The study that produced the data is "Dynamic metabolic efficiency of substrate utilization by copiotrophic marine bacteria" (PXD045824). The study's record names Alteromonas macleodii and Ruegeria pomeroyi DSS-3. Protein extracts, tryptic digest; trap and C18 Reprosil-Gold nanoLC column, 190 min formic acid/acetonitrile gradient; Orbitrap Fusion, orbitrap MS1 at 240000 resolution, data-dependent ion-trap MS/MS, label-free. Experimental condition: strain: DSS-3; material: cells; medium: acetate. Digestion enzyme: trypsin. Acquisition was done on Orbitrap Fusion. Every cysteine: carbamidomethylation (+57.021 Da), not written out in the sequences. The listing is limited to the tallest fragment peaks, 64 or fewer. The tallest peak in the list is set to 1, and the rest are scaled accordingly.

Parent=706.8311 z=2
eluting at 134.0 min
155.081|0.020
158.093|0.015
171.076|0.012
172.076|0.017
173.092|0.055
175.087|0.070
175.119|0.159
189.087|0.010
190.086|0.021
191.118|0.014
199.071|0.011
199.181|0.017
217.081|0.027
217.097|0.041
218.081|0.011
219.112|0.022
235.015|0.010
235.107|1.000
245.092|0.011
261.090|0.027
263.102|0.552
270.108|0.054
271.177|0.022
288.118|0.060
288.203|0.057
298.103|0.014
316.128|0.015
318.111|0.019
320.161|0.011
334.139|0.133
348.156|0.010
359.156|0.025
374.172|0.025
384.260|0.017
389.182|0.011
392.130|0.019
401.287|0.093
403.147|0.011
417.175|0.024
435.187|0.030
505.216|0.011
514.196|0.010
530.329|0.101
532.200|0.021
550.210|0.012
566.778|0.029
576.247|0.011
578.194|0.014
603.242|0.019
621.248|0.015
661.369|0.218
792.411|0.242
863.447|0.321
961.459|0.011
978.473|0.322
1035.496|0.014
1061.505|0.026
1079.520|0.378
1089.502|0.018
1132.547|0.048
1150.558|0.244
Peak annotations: y1 (175.119), y2 (288.203), y3 (401.287), y4 (530.329), y5 (661.369), y6 (792.411), y7 (863.447), y8 (978.473), y9 (1079.520), y10 (1150.558), b2 (263.102), b3 (334.139), b4 (435.187), b5 (550.210), b6 (621.248), y1-17 (158.093), y2-17 (271.177), y3-17 (384.260), y9-18 (1061.505), y10-18 (1132.547), y10-18^2 (566.778), b2-18 (245.092), b3-18 (316.128), b4-18 (417.175), b5-18 (532.200), b6-18 (603.242), a2 (235.107), internal-AT-18 (155.081), internal-AT (173.092), internal-TD-28 (189.087), internal-FA-28 (191.118), internal-TD-18 (199.071), internal-TD (217.081), internal-FA (219.112), internal-ME (261.090), internal-ATD-18 (270.108), internal-ATD (288.118), internal-DAM (318.111), internal-FAT (320.161), internal-ATDA (359.156), internal-MEL (374.172), internal-MME (392.130), internal-MMEL (505.216)
Shortlist:
1. DFATDAMMELIR 99%
Modifications: none
Elemental formula: C60H97N15O20S2
Calculated monoisotopic mass: 1411.6476 Da
Intensity explained: 93%
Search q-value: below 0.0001
Observed mass: 1411.648 Da